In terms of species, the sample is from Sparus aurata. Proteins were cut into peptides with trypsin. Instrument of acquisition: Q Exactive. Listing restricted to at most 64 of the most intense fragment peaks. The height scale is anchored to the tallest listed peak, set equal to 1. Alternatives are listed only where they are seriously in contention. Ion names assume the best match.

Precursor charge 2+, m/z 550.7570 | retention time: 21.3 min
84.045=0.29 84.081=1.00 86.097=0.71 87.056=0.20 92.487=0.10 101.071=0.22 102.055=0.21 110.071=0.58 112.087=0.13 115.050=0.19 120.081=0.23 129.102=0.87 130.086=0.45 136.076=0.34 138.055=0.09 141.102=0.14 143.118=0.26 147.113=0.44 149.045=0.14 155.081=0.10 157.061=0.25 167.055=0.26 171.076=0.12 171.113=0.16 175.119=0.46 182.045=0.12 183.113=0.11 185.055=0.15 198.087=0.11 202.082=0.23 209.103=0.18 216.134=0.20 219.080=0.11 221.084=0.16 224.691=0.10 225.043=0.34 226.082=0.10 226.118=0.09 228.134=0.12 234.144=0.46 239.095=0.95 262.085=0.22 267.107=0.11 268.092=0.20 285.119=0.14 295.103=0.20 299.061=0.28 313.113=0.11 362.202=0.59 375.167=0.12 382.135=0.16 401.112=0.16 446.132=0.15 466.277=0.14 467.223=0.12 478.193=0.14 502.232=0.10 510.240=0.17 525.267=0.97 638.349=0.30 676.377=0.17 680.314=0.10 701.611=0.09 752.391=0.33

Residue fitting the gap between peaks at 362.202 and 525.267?
gap=163.065; residue=tyrosine (Y); residue mass=163.063

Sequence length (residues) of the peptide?
10 amino acid residues.

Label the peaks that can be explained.
84.08 immonium K-NH3, 525.27 y5, 129.10 y1-H2O, 86.10 immonium L/I, 362.20 y4, 234.14 y2, 130.09 y1-NH3, 147.11 y1, 136.08 immonium Y, 752.39 y7, 638.35 y6, 202.08 b2, 87.06 immonium N, 216.13 y2-H2O, 185.06 b2-NH3, 446.13 b4-NH3, 285.12 b3-CH4SO, 375.17 int M[+15.9949]NI

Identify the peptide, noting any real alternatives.
SNM[+15.9949]NIYGASK (99%)